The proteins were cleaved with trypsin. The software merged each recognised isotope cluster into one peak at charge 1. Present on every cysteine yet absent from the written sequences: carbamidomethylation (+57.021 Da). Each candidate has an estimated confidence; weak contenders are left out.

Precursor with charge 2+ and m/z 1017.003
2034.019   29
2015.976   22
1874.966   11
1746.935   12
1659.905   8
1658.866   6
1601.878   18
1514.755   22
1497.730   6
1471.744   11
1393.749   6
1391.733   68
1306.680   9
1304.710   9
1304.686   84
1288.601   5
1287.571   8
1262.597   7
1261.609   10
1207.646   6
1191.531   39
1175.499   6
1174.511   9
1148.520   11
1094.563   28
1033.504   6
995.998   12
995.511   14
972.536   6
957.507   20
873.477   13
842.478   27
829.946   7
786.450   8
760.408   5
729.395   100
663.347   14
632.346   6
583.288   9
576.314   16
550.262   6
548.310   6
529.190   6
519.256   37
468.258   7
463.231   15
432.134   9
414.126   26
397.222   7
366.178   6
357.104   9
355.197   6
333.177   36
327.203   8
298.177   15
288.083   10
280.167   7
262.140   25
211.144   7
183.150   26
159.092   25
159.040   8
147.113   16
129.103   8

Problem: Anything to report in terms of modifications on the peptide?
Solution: Yes. What should be reported: carbamylation on the N-terminus.

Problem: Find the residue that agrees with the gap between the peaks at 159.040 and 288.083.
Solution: Between the peaks lies a gap of 129.043, matching glutamate (E), for which the residue mass is 129.043.

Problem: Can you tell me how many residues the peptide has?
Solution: Residues: 18.

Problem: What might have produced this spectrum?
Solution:
* (+43.01)-DESGPISPLHDIPLWADK (0.85)

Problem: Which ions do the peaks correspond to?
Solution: y1-H2O 129.103; y1 147.113; b1 159.040; immonium W 159.092; int(PI-CO) 183.150; int(PI) 211.144; y2 262.140; int(PIS-H2O) 280.167; b2 288.083; int(PIS) 298.177; y3 333.177; int(SGPI) 355.197; b3-H2O 357.104; int(LHD) 366.178; int(PLW) 397.222; b4-H2O 414.126; b4 432.134; int(PLHD) 463.231; int(PLWA) 468.258; y4 519.256; b5 529.190; int(PLHDI) 576.314; int(PLWAD) 583.288; y5 632.346; y6 729.395; y15^2 829.946; y7 842.478; y8 957.507; y9 1094.563; b11 1191.531; y10 1207.646; y11 1304.710; y12 1391.733; b14 1514.755; y14 1601.878; y17 1874.966